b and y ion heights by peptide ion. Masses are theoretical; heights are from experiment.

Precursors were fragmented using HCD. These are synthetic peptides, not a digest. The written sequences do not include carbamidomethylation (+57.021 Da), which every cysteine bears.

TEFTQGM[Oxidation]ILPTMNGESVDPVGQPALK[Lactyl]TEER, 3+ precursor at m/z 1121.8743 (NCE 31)
  1015.542 : 100.00 y8
  175.119 : 60.25 y1
  1396.743 : 28.20 y12
  534.252 : 22.62 y4
  734.368 : 22.56 y5
  1037.497 : 21.72 b9
  508.275 : 20.78 y8^2
  698.875 : 13.66 y12^2
  1200.622 : 13.62 y10
  756.389 : 11.87 y13^2
  811.329 : 10.88 b7
  1511.770 : 10.39 y13
  1164.063 : 9.84 y21^2
  1143.600 : 9.70 y9
  304.162 : 9.52 y2
  1530.731 : 7.78 b28^2
  433.204 : 7.53 y3
  924.413 : 7.51 b8
  1595.252 : 6.16 b29^2
  847.452 : 5.25 y6
  1350.665 : 5.09 y24^2
  1235.598 : 4.30 b11
  1493.728 : 4.02 y27^2
  849.439 : 2.94 y15^2
  1697.870 : 2.87 y15
  918.489 : 2.60 y7
  378.166 : 2.54 b3
  1366.638 : 2.28 b12
  479.214 : 1.51 b4
  1415.686 : 1.23 b26^2
  942.471 : 1.13 y17^2
  650.349 : 0.96 y11^2
  664.294 : 0.85 b6

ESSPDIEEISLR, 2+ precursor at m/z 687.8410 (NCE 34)
  217.082 : 100.00 b2
  488.319 : 75.00 y4
  375.235 : 25.93 y3
  175.119 : 24.10 y1
  401.167 : 8.78 b4
  516.194 : 8.13 b5
  288.203 : 3.22 y2
  617.362 : 2.35 y5

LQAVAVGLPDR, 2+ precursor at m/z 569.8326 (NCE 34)
  897.515 : 100.00 y9
  727.410 : 70.31 y7
  242.150 : 67.68 b2
  557.304 : 44.38 y5
  175.119 : 39.16 y1
  313.187 : 37.72 b3
  826.478 : 37.23 y8
  656.373 : 30.98 y6
  387.199 : 13.94 y3
  412.255 : 5.62 b4
  500.283 : 4.43 y4
  1025.574 : 3.41 y10
  483.293 : 2.24 b5

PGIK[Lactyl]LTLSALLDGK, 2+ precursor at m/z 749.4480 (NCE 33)
  468.282 : 100.00 b4
  917.530 : 73.49 y9
  155.081 : 67.33 b2
  204.134 : 65.48 y2
  1030.614 : 59.18 y10
  319.161 : 51.27 y3
  581.366 : 39.28 b5
  432.245 : 38.01 y4
  268.166 : 36.13 b3
  1230.730 : 34.96 y11
  703.398 : 30.13 y7
  816.483 : 25.07 y8
  545.329 : 24.21 y5
  616.366 : 19.26 y6
  953.567 : 14.82 b9
  1400.836 : 13.00 y13
  147.113 : 11.31 y1
  682.413 : 11.02 b6
  795.497 : 9.44 b7
  1066.651 : 8.65 b10
  882.529 : 5.43 b8
  1294.762 : 4.14 b12
  1343.814 : 3.93 y12
  615.869 : 3.90 y11^2
  441.768 : 2.34 b8^2
  398.252 : 1.84 b7^2
  672.411 : 1.64 y12^2